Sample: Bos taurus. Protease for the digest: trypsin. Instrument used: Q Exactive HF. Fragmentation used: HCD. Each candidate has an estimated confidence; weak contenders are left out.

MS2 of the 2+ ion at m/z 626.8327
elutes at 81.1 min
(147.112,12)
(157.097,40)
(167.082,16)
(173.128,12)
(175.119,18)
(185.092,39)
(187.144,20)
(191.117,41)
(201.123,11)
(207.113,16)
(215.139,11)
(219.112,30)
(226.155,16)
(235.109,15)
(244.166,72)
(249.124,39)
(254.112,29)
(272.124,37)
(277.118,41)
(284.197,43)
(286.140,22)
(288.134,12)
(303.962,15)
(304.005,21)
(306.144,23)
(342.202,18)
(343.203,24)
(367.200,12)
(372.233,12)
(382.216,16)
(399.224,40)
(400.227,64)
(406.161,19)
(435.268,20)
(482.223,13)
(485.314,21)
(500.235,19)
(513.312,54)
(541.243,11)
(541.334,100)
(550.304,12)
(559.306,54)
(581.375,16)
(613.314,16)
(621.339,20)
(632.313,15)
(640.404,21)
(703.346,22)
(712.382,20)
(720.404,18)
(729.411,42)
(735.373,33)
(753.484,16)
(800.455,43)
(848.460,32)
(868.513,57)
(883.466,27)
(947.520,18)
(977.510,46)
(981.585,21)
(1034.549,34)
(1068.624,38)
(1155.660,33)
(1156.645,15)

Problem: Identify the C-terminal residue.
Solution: K, that is, lysine.

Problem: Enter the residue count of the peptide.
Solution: The peptide has 12 residues.

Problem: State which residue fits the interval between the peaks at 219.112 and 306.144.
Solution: The peaks are 87.032 apart, matching serine (S) with residue mass 87.032.

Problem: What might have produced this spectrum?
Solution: AFSFAGLPESVK (confidence 99%)

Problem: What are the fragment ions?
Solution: {"y1": 147.112, "a2": 191.117, "b2": 219.112, "b3-H2O": 288.134, "b3": 306.144, "y5": 559.306, "y7-NH3": 712.382, "y7": 729.411, "y8": 800.455, "y9": 947.520, "y10": 1034.549}
Looks chimeric with: FEELNADLFR, 2+, precursor 627.31. Ions: y1 175.119, b2 277.118, b3 406.161, y3 435.268, y6 735.373, y7 848.460